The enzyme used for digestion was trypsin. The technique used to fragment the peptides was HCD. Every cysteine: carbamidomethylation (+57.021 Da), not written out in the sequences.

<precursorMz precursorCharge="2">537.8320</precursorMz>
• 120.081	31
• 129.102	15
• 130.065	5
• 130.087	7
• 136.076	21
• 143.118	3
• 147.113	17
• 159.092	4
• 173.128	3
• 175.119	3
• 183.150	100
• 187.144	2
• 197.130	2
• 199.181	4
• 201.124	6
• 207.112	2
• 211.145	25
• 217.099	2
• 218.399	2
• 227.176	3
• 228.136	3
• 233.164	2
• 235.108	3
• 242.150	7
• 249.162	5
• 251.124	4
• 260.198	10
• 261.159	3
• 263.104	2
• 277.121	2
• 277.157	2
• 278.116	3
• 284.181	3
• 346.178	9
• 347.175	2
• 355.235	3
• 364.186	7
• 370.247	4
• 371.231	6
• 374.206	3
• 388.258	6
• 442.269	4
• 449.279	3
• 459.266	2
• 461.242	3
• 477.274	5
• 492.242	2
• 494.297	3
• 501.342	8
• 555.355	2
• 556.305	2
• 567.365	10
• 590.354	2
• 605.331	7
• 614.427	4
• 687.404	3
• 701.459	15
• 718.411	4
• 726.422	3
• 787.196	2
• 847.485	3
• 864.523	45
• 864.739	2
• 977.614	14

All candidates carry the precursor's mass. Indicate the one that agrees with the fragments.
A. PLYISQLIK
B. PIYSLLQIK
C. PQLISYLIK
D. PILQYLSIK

Chosen: B (PIYSLLQIK). How many b and y ions does each candidate match? 8 for A, 12 for B, 3 for C and 5 for D.

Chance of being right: 99%
Peak labels: y(1)-H2O 129.102, y(1)-NH3 130.087, immonium Y 136.076, y(1) 147.113, internal-SL-CO 173.128, a(2) 183.150, internal-LL-CO 199.181, internal-SL 201.124, b(2) 211.145, internal-LL 227.176, internal-LQ 242.150, internal-IY-CO 249.162, y(2) 260.198, internal-IY 277.157, internal-IYS-H2O 346.178, internal-LLQ 355.235, internal-IYS 364.186, y(3)-H2O 370.247, y(3)-NH3 371.231, b(3) 374.206, y(3) 388.258, internal-SLLQ 442.269, b(4) 461.242, internal-IYSL 477.274, y(4) 501.342, y(5) 614.427, b(6) 687.404, y(6) 701.459, y(7) 864.523, y(8) 977.614